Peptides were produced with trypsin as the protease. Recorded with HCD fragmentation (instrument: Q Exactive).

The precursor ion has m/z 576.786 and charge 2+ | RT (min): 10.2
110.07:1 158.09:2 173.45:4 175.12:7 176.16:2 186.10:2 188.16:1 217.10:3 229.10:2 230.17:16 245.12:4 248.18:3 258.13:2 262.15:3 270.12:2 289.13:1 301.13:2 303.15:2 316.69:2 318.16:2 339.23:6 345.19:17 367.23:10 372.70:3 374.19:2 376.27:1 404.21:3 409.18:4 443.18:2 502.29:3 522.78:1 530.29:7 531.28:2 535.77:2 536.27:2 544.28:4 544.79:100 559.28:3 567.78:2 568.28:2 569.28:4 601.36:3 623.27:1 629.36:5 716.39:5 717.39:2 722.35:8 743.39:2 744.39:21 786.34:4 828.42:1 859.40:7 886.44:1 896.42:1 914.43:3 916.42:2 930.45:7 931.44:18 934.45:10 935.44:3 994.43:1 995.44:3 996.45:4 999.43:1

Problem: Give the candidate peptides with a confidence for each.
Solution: [TMT6plex]-HYVDM[Oxidation]SR 99%

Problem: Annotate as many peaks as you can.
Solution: 110.07 -> imm. H, 158.09 -> y1-NH3, 175.12 -> y1, 230.17 -> whole tag, 245.12 -> y2-NH3, 262.15 -> y2, 339.23 -> a1, 345.19 -> y3-CH4SO, 367.23 -> b1, 372.70 -> b4++, 409.18 -> y3, 502.29 -> a2, 530.29 -> b2, 544.79 -> precursor-CH4SO++, 559.28 -> y5-CH4SO, 567.78 -> precursor-H2O++, 568.28 -> precursor-NH3++, 601.36 -> a3, 623.27 -> y5, 629.36 -> b3, 716.39 -> a4, 722.35 -> y6-CH4SO, 744.39 -> b4, 786.34 -> y6

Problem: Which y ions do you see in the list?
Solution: y1, y2, y3, y5 and y6.